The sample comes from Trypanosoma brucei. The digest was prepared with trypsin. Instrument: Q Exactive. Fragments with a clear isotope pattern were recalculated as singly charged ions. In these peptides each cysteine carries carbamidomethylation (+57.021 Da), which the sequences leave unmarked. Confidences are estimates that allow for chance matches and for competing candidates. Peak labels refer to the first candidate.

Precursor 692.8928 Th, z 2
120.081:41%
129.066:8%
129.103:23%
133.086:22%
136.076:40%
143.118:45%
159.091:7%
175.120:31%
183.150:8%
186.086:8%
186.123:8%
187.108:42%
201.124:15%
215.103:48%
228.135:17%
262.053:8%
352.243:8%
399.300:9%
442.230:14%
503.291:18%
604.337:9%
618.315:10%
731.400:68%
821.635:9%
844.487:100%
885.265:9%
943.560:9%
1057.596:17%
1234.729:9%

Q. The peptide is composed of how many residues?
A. The peptide has 12 residues.

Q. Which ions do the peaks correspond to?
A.
- 175.120: y1
- 503.291: y4
- 618.315: y5
- 731.400: y6
- 844.487: y7
- 943.560: y8
- 1057.596: y9
- 215.103: b2
- 442.230: b4
- 187.108: a2
- 201.124: internal SL
- 228.135: internal LN

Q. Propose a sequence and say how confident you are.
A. DVLNVLLDSLQR (high, 99%)